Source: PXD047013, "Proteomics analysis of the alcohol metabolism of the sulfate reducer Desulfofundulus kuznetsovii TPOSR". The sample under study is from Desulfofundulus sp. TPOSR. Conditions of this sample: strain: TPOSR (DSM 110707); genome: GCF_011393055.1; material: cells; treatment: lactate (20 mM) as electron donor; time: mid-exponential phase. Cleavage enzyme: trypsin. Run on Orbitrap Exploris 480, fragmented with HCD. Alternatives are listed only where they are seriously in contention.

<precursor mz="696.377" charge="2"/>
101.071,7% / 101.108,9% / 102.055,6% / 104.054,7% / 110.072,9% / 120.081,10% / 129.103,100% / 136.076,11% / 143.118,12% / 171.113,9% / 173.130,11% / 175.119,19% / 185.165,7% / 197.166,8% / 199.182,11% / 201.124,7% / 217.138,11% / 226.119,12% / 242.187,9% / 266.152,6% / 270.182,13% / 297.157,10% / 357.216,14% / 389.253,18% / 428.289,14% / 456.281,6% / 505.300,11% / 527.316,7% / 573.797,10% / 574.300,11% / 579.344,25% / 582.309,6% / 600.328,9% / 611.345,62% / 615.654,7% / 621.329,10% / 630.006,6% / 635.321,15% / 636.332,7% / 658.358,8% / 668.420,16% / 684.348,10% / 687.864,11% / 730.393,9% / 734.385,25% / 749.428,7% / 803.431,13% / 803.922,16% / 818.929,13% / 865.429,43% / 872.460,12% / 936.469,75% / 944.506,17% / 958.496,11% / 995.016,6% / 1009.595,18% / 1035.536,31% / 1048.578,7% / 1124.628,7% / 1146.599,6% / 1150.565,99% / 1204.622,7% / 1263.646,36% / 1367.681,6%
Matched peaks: y(1) +R (175.119), y(3) +TL (389.253), y(5) +MD (635.321), y(6) +V (734.385), y(7) +M (865.429), y(8) +A (936.469), y(9) +V (1035.536), y(10) +D (1150.565), y(11) +I (1263.646), b(2) +KI (242.187), b(3) +D (357.216), b(4) +V (456.281), b(5) +A (527.316), b(6) +M (658.358), a(1) (101.108), a(4) (428.289), prec-17^2 (687.864), int. VA-28 (143.118), int. VA (171.113), imm. M (104.054)
Assignment: KIDVAMVMDTLR [very high]
Bonds covered: 9 of 11 | Protein match: Heterodisulfide reductase subunit C (SAMN02745219_00922, A0A1M6DI86) | Protein positions: 86-97 | Observed mass: 1390.739 Da | Residues whose order the peaks leave open: M8-D9, T10-L11